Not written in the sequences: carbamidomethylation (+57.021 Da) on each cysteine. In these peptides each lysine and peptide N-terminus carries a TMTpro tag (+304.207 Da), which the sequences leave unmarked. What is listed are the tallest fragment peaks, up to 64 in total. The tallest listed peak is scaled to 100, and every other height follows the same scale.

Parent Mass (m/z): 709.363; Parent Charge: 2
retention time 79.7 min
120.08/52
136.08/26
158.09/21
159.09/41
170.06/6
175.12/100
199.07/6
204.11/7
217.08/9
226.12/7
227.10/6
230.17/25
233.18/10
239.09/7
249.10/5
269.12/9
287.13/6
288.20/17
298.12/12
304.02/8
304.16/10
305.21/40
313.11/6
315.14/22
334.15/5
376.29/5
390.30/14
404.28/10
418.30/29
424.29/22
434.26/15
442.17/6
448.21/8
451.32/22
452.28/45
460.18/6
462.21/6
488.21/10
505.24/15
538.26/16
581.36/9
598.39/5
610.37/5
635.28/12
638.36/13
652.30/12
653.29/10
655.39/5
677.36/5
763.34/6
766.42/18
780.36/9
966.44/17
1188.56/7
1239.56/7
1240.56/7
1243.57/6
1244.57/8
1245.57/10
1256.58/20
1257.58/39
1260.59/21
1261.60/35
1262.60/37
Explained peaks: 175.12: y1 +R; 304.16: y2 +E; 448.21: y4 +GS; 505.24: y5 +G; 652.30: y6 +F; 780.36: y7 +Q; 966.44: y8 +W; 452.28: b1 +F; 638.36: b2 +W; 766.42: b3 +Q; 158.09: y1-17; 287.13: y2-17; 488.21: y5-17; 635.28: y6-17; 763.34: y7-17; 424.29: a1; 610.37: a2; 199.07: int. SE-18; 217.08: int. SE; 315.14: int. WQ; 462.21: int. WQF; 120.08: immonium F; 159.09: immonium W; 305.21: tag ion
Proposed sequence: FWQFGGSER
Est. probability: 0.99
Modifications: only the fixed ones
Calculated monoisotopic mass: 1416.7111 Da
Matched intensity: 50%
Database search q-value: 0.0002
Protein match: Glycine N-acyltransferase-like protein (Glyatl1, B1H250)
Protein's organism: Rattus norvegicus
Precursor neutral mass: 1416.711 Da

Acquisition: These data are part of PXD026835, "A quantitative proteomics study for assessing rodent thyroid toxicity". The sample under study is from Rattus norvegicus. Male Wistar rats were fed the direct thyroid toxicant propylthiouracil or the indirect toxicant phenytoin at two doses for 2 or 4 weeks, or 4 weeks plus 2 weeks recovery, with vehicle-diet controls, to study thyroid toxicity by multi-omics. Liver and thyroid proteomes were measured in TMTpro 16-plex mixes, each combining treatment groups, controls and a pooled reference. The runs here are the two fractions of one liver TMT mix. Experimental condition: strain: Wistar (RjHan:WI), male; material: liver; fraction: 2. The peptides result from digestion with trypsin. The instrument in this experiment was Q Exactive HF; ions were fragmented by HCD.